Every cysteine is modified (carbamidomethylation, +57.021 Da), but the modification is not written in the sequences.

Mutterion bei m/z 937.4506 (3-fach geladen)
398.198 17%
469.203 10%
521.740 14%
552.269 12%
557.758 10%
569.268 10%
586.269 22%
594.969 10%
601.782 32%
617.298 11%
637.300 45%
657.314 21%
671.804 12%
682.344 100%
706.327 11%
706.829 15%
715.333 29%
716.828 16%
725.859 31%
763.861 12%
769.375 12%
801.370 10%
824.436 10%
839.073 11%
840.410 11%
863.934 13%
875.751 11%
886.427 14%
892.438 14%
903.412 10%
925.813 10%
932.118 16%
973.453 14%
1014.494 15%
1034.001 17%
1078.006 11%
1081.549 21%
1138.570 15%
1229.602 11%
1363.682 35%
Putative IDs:
- STAPSAAASASASAAASSPAGGGAEALELLEH 90%
Modifications: none | Elemental formula: C116H188N34O47 | Calculated mass: 2809.3366 Da | Precursor error: -2.4 ppm | Species: Homo sapiens | Precursor neutral mass: 2809.330 Da | Stretches of unproven order: S1-A8, A10-A12, S13-A14, P19-G21, G23-L29, L30-H32
Labelled peaks: 398.198: y3, 1081.549: y10, 1138.570: y11, 1363.682: y14, 682.344: y14^2, 725.859: y15^2, 769.375: y16^2, 840.410: y18^2, 1034.001: y23^2, 657.314: b8, 973.453: b12

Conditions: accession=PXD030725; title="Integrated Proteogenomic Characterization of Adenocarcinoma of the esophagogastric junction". The sample was prepared from Homo sapiens. Conditions of this sample: material: esophagogastric junction tissue. The sample was digested using trypsin. The spectra were recorded on autoflex.